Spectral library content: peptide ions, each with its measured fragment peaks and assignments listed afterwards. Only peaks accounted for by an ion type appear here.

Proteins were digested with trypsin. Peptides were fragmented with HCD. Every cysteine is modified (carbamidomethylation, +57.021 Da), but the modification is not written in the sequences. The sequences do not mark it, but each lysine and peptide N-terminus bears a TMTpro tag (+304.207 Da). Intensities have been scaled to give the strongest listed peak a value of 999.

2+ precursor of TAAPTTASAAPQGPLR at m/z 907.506
112.086 20 immonium R-NH3
175.118 134 y1+
226.117 29 internal-PQ
268.164 24 internal-GPL
283.140 32 internal-PQG
305.215 136 tag ion
368.230 65 y3-NH3+
378.267 67 a1+
385.255 37 y3+
406.262 364 b1+
425.251 104 y4-NH3+
442.278 75 y4+
449.304 70 a2+
459.289 73 b2-H2O+
477.300 507 b2+
493.276 31 internal-PQGPL
520.342 194 a3+
530.325 17 b3-H2O+
548.337 705 b3+
650.362 240 y6-NH3+
667.389 198 y6+
721.397 36 y7-NH3+
738.426 101 y7+
746.435 46 b5+
809.463 75 y8+
847.487 33 b6+
896.495 116 y9+
898.504 70 parent-H2O++
918.526 50 b7+
967.534 105 y10+
1005.553 43 b8+
1058.581 40 b9-H2O+
1068.582 109 y11+
1076.593 69 b9+
1147.629 129 b10+
1169.626 58 y12+
1248.673 42 y13-H2O+
1266.681 999 y13+
1337.719 268 y14+
1408.756 287 y15+
ID confidence: 99%

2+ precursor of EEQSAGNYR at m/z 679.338
112.087 169 immonium R-NH3
136.076 300 immonium Y
158.093 223 y1-NH3+
175.119 999 y1+
305.215 174 tag ion
321.156 174 y2-NH3+
338.182 115 y2+
434.257 216 b1+
435.199 139 y3-NH3+
509.247 136 y4+
563.299 195 b2+
580.284 136 y5+
667.315 137 y6+
670.330 89 parent-H2O++
691.358 165 b3+
795.375 383 y7+
849.430 90 b5+
906.456 155 b6+
924.417 396 y8+
1020.496 149 b7+
ID confidence: 99%

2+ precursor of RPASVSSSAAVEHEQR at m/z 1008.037
110.072 354 immonium H
112.087 122 immonium R-NH3
157.109 52 y1-H2O+
158.092 76 y1-NH3+
175.119 702 y1+
286.151 103 y2-NH3+
303.178 999 y2+
305.214 81 tag ion
396.151 61 internal-EHE
432.221 74 y3+
433.320 54 a1+
461.316 895 b1+
552.253 126 y4-NH3+
569.280 785 y4+
574.324 56 b9++
609.844 83 b10++
610.343 96 b10++ isotope
612.380 46 b3-NH3+
659.376 74 b11++
659.879 96 b11++ isotope
698.322 64 y5+
723.898 127 b12++
792.429 100 b13++
792.929 190 b13++ isotope
856.948 81 b14++
868.428 50 y7+
920.978 99 b15++
939.466 45 y8+
999.027 60 parent-H2O++
999.529 826 parent-NH3++
1147.646 54 b9+
1190.687 53 a10+
1191.684 65 a10+ isotope
1200.566 87 y11+
1218.680 70 b10+
1219.678 81 b10+ isotope
1289.755 116 a11+
1290.755 177 a11+ isotope
1317.748 106 b11+
1318.749 146 b11+ isotope
1418.795 156 a12+
1419.795 244 a12+ isotope
1429.774 49 b12-NH3+
1430.770 55 b12-NH3+ isotope
1446.788 297 b12+
1537.738 72 y15-NH3+
1554.751 342 y15+
1583.850 48 b13+
1684.888 45 a14+
1712.889 89 b14+
ID confidence: 99%